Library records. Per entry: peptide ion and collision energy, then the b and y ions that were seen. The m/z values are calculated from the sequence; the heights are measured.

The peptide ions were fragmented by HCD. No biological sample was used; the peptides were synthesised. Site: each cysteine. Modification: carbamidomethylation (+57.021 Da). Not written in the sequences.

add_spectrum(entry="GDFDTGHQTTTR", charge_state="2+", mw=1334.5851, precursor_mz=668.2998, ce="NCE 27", mass=np.array([582.2756,800.4009,451.2279,606.3206,743.3795,478.2620,901.4486,1016.4756,372.1934,508.7414,639.7891,730.2791,858.3376,435.1510]), i=np.array([10000,5835,4167,3333,3333,2500,2500,2500,1666,1666,1666,1666,1666,833]), ion=["y10++","y7","y8++","y5","y6","y4","y8","y9","y6++","y9++","y11++","b7","b8","b4"])

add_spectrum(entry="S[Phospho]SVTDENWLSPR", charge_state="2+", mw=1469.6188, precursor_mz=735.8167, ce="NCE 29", mass=np.array([1117.5272,359.2037,1016.4796,272.1717,472.2878,772.4100,901.4526,354.1061,658.3671,175.1190,559.2673]), i=np.array([10000,6099,3301,2800,2400,2100,2100,2000,1801,900,400]), ion=["y9","y3","y8","y2","y4","y6","y7","b3","y5","y1","y9++"])

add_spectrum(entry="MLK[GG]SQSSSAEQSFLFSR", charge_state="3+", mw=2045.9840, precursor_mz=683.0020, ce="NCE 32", mass=np.array([756.4039,884.4625,409.2194,669.3719,522.3035,1013.5051,487.2697,262.1510,175.1190,245.1318,1084.5422,1171.5742,702.3604,1034.4935,789.3923,963.4564,574.3018,876.4244,1163.5361,1258.6062]), i=np.array([10000,6099,5601,5498,4800,3401,2900,2800,2100,2000,1400,1200,800,600,500,500,400,400,400,400]), ion=["y6","y7","y3","y5","y4","y8","b3","y2","y1","b2","y9","y10","b5","b9","b6","b8","b4","b7","b10","y11"])

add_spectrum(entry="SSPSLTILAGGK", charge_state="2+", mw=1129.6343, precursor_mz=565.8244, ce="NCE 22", mass=np.array([478.7924,956.5775,175.0713,659.4086,522.3084,772.4927,859.5247,558.3610]), i=np.array([10000,500,400,400,200,200,200,100]), ion=["y10++","y10","b2","y7","y11++","y8","y9","y6"])